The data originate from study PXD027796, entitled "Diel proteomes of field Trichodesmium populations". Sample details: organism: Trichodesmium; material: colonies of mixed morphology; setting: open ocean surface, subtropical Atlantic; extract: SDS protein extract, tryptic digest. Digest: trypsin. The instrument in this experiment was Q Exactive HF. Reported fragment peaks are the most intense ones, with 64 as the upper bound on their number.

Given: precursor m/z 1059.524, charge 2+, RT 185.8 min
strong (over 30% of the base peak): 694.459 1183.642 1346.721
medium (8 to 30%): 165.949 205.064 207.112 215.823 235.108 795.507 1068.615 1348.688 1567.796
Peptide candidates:
1. SFIGM[+15.9949]GYYDC[+57.0215]ITPPVILR (good, 90%)
PTMs: oxidation on M5 and carbamidomethylation on C10 | Theoretical neutral mass: 2117.0326 Da | Intensity explained: 84% | Bonds covered: 6 of 17 | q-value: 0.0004 | Precursor neutral mass: 2117.033 Da | Residues the ladder does not order: S1-F2, I3-Y7, C10-I11, P13-R18
Ions assigned: 205.064 [int(GM[+15.9949])] | 207.112 [a2] | 235.108 [b2] | 694.459 [y6] | 795.507 [y7] | 1068.615 [y9] | 1183.642 [y10] | 1346.721 [y11]